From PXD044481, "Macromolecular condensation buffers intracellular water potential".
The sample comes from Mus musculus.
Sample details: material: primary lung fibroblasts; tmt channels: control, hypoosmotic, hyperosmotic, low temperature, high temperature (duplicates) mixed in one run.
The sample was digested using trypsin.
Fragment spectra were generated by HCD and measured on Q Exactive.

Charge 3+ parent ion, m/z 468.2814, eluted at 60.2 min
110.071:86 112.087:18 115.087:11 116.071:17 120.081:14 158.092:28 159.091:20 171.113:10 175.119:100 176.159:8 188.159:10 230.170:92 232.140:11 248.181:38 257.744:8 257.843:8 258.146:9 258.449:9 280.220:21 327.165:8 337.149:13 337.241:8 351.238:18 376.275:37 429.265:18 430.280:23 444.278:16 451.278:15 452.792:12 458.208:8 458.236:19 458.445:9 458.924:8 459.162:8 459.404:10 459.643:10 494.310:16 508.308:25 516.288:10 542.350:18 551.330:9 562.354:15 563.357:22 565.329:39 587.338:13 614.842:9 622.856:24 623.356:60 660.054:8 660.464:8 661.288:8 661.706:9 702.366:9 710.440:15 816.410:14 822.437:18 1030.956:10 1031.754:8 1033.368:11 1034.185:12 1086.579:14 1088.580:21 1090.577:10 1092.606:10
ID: [TMT6plex]-K[TMT6plex]NWQNVR - high
Modified residues: a TMT 6/10/11-plex tag on the N-terminus and a TMT 6/10/11-plex tag on K1; Chemical formula: C57[13C]8H105N17[15N]2O15; Precursor error: -1.6 ppm; Share of listed intensity explained: 32%; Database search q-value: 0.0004; Neutral mass: 1401.822 Da; Order not shown by the fragments: none
Identified fragments:
110.071 86 ?
112.087 18 immonium R-NH3
115.087 11 ?
116.071 17 ?
120.081 14 ?
158.092 28 y1-NH3+
159.091 20 immonium W
171.113 10 ?
175.119 100 y1+
176.159 8 ?
188.159 10 ?
230.170 92 whole tag
232.140 11 ?
248.181 38 ?
257.744 8 ?
257.843 8 ?
258.146 9 ?
258.449 9 ?
280.220 21 ?
327.165 8 ?
337.149 13 ?
337.241 8 ?
351.238 18 b2++
376.275 37 ?
429.265 18 ?
430.280 23 ?
444.278 16 b3++
451.278 15 ?
452.792 12 ?
458.208 8 ?
458.236 19 ?
458.445 9 ?
458.924 8 ?
459.162 8 ?
459.404 10 ?
459.643 10 ?
494.310 16 ?
508.308 25 b4++
516.288 10 y4+
542.350 18 ?
551.330 9 ?
562.354 15 ?
563.357 22 ?
565.329 39 b5++
587.338 13 ?
614.842 9 ?
622.856 24 ?
623.356 60 ?
660.054 8 ?
660.464 8 ?
661.288 8 ?
661.706 9 ?
702.366 9 y5+
710.440 15 ?
816.410 14 y6+
822.437 18 ?
1030.956 10 ?
1031.754 8 ?
1033.368 11 ?
1034.185 12 ?
1086.579 14 ?
1088.580 21 ?
1090.577 10 ?
1092.606 10 ?